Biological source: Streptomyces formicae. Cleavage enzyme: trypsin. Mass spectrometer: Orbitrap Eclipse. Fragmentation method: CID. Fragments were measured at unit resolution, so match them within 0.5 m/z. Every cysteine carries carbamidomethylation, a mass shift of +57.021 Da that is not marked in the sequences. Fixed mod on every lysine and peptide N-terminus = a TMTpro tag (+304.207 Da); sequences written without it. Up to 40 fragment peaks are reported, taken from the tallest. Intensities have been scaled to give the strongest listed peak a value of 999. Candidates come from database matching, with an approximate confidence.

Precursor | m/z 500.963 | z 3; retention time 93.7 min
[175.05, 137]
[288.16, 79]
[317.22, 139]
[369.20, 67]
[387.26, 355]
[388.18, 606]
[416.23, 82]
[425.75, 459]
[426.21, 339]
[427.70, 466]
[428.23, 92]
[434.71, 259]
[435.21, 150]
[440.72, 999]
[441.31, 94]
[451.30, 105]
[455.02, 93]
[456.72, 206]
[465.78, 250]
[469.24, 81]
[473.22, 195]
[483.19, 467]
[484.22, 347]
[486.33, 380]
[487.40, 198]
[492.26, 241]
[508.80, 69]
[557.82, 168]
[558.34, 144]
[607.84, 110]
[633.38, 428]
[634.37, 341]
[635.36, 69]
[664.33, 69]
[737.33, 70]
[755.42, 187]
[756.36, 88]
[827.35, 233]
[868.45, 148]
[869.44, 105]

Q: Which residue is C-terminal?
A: Arginine (R).

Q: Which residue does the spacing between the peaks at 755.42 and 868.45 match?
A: Between the peaks lies a gap of 113.03, matching leucine or isoleucine (L/I), for which the residue mass is 113.08.

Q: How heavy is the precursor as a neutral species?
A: M = (m/z − 1.00728) × 3 = 1499.867 Da.

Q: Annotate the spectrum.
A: 175.05: y(1), 288.16: y(2), 387.26: y(3), 486.33: y(4), 633.38: y(5), 317.22: y(5)++, 755.42: b(4), 868.45: b(5), 434.71: b(5)++, 557.82: b(7)++, 607.84: b(8)++, 664.33: b(9)++, 369.20: y(3)-H2O, 469.24: y(4)-NH3, 737.33: b(4)-H2O, 425.75: b(5)-H2O++, 756.36: b(4) isotope, 869.44: b(5) isotope

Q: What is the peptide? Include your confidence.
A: YGETLFVVLR, very strong

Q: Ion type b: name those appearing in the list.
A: b4, b5, b7, b8 and b9.

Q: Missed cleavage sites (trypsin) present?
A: None.